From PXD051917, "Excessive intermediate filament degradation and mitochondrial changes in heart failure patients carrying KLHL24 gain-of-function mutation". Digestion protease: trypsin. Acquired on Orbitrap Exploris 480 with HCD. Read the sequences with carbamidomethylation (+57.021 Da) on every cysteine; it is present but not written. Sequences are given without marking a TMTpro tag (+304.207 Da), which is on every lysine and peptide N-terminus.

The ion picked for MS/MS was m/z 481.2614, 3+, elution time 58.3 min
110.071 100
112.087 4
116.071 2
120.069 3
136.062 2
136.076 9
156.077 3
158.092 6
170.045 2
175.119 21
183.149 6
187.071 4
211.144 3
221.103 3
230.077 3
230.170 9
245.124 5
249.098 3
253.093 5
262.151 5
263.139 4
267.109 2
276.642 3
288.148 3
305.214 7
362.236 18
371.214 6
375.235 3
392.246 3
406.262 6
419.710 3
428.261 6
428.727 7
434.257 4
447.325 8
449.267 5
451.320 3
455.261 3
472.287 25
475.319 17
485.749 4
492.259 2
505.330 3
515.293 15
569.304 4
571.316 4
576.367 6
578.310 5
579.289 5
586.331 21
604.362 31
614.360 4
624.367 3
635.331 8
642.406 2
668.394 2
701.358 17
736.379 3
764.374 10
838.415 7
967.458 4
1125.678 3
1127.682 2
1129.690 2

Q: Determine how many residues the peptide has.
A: Number of residues: 10.

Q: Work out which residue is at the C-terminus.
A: R = arginine.

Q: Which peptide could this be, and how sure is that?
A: GIEHDNPISR - 0.99

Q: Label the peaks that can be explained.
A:
110.071: immonium H
112.087: immonium R-NH3
158.092: y1-NH3
175.119: y1
183.149: PI-CO internal
211.144: PI internal
230.077: DN internal
245.124: y2-NH3
249.098: EH-H2O internal
253.093: HD internal
262.151: y2
267.109: EH internal
305.214: whole tag
362.236: b1
371.214: b4++
375.235: y3
419.710: y7++
428.727: b5++
447.325: a2
455.261: y4-NH3
472.287: y4
475.319: b2
485.749: b6++
569.304: y5-NH3
576.367: a3
586.331: y5
604.362: b3
701.358: y6
838.415: y7
967.458: y8
Likely interfering peptide: SGEGEVSGLM(+15.99)R, charge 3, m/z 481.25; its peaks: b2 449.267, y4 492.259, b3 578.310, y5 579.289, b4 635.331, b5 764.374